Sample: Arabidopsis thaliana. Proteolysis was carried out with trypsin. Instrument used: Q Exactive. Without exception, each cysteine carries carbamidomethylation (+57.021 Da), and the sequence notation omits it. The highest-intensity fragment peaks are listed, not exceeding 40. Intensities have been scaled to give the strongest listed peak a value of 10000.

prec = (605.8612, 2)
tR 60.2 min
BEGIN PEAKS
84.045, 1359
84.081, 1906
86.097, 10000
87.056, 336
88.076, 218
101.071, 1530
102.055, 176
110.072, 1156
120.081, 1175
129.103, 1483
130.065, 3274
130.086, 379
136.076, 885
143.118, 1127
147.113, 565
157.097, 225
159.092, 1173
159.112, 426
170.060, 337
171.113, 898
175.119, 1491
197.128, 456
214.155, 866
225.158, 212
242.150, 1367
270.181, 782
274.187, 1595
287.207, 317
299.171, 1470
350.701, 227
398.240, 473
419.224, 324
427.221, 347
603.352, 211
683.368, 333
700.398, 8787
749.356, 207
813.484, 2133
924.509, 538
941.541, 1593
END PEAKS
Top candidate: VGIQLPTVEVR
How sure: 0.99
Modified residues: none; Formula: C54H95N15O16; Theoretical neutral mass: 1209.7081 Da; Backbone bonds with an ion: 6 of 10; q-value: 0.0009
Matched peaks:
- y1, 175.119
- y2, 274.187
- y6, 700.398
- y6²⁺, 350.701
- y7, 813.484
- y8, 941.541
- b2, 157.097
- b3, 270.181
- b4, 398.240
- y6-NH3, 683.368
- y8-NH3, 924.509
- a2, 129.103
- int. GI-CO, 143.118
- int. GI, 171.113
- int. IQ-CO, 214.155
- int. IQ, 242.150
- int. GIQ, 299.171
- int. PTVE, 427.221
- immonium E-H2O, 84.045
- immonium L/I, 86.097
- immonium Q, 101.071
- immonium E, 102.055